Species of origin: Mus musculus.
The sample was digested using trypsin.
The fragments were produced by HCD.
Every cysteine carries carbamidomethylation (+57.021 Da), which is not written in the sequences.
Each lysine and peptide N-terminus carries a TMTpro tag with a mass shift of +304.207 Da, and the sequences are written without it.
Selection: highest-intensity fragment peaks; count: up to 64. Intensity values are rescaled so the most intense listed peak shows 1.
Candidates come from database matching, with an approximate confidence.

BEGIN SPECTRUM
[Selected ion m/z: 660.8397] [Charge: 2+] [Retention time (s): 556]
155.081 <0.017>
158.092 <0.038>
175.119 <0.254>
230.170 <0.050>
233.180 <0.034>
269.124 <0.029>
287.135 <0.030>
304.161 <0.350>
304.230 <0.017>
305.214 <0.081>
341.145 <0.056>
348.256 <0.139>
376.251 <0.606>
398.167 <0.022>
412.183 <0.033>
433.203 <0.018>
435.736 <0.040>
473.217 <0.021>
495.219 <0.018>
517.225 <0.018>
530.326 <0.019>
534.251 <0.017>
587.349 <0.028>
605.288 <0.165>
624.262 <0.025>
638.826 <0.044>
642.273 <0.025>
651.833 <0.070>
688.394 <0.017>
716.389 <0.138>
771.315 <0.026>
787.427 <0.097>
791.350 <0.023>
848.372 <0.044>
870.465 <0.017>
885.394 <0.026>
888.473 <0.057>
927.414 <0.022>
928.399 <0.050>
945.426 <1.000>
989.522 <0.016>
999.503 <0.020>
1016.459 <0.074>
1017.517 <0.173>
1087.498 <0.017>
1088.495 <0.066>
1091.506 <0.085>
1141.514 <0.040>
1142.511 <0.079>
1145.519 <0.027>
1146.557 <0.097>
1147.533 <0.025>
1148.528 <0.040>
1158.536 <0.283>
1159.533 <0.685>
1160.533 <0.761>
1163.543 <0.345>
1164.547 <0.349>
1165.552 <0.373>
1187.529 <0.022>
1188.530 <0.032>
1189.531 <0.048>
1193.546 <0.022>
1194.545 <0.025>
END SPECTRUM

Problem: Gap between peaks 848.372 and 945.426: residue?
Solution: Observed 97.054, residue mass 97.053, matched to proline (P).

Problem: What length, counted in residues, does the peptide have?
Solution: Peptide length = 10 residues.

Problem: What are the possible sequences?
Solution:
1) APGGEATEER	0.99

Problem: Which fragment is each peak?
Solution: 155.081 (internal PG), 158.092 (y1-NH3+), 175.119 (y1+), 287.135 (y2-NH3+), 304.161 (y2+), 305.214 (intact tag), 341.145 (internal PGGE), 348.256 (a1+), 376.251 (b1+), 412.183 (internal PGGEA), 433.203 (y3+), 473.217 (y9++), 517.225 (y4-NH3+), 530.326 (b3+), 534.251 (y4+), 587.349 (b4+), 605.288 (y5+), 651.833 (prec-H2O++), 688.394 (a5+), 716.389 (b5+), 787.427 (b6+), 791.350 (y7+), 848.372 (y8+), 870.465 (b7-H2O+), 888.473 (b7+), 927.414 (y9-H2O+), 928.399 (y9-NH3+), 945.426 (y9+), 989.522 (a8+), 999.503 (b8-H2O+), 1017.517 (b8+), 1146.557 (b9+)

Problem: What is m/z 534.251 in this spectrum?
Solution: m/z 534.251 is y4+: the last 4 residues (TEER), charge 1+.